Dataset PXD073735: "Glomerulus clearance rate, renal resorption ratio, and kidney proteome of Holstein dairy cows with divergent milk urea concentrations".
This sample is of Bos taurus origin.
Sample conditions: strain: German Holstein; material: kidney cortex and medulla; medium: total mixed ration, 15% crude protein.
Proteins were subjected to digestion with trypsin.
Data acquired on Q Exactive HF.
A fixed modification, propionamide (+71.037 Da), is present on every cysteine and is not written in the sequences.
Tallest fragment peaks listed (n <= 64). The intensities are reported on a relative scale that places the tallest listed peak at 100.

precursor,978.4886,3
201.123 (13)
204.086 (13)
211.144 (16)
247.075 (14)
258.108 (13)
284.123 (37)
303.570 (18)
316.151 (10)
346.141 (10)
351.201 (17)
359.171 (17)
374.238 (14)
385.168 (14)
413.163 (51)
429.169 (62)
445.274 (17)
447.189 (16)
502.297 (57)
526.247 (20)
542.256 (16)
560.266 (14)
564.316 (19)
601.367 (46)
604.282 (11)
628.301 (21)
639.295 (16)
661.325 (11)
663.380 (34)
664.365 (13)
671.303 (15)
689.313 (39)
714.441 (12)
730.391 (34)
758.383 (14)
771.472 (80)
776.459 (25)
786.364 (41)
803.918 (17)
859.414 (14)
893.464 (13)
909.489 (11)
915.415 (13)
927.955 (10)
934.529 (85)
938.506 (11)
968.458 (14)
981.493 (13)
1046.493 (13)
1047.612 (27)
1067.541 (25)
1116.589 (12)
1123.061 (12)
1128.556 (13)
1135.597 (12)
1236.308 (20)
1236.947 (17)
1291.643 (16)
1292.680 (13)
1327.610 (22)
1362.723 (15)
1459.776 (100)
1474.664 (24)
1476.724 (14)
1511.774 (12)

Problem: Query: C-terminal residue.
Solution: The residue is lysine (K).

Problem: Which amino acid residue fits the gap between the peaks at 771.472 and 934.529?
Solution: A gap of 163.057 fits tyrosine (Y), residue mass 163.063.

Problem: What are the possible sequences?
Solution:
#1 MDVTIEPSEDPLFPADELYGIVGANLK	99%

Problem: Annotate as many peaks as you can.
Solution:
1459.776  y14
934.529  y9
771.472  y8
502.297  y5
413.163  internal PADE
601.367  y6
786.364  b7
689.313  b6
284.123  internal PAD
730.391  y14++
1047.612  y10
1474.664  b13
1327.610  b12
526.247  internal PADEL
445.274  y4
803.918  y15++
211.144  internal PL
447.189  b4
639.295  internal PSEDPL
542.256  b5-H2O
671.303  b6-H2O
1362.723  y13
560.266  b5
374.238  y3
247.075  b2
201.123  internal VT
1123.061  y21++
714.441  y7
346.141  b3

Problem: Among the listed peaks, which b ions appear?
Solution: b2, b3, b4, b5, b6, b7, b12 and b13.

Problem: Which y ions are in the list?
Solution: y3, y4, y5, y6, y7, y8, y9, y10, y13, y14, y15 and y21.